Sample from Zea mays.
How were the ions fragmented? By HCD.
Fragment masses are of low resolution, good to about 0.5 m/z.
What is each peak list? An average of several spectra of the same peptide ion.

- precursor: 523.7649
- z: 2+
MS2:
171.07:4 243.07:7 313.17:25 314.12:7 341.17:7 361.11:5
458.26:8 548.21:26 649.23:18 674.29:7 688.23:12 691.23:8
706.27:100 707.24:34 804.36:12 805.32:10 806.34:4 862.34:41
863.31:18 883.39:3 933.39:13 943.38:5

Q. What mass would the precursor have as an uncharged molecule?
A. The m/z less the proton mass (1.00728), all multiplied by 2, is 1045.515 Da.

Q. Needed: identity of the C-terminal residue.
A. The residue is arginine (R).

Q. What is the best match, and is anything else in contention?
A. LAGVGTGSGDGR (prob. 0.99)

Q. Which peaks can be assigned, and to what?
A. 548.21 [y6], 649.23 [y7 +T], 706.27 [y8 +G], 805.32 [y9 +V], 862.34 [y10 +G], 933.39 [y11 +A], 341.17 [b4], 688.23 [y8-H2O], 458.26 [y11-H2O^2], 313.17 [a4], 707.24 [y8 13C], 806.34 [y9 13C], 863.31 [y10 13C]

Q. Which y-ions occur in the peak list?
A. y6, y7, y8, y9, y10 and y11.

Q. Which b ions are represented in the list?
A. b4.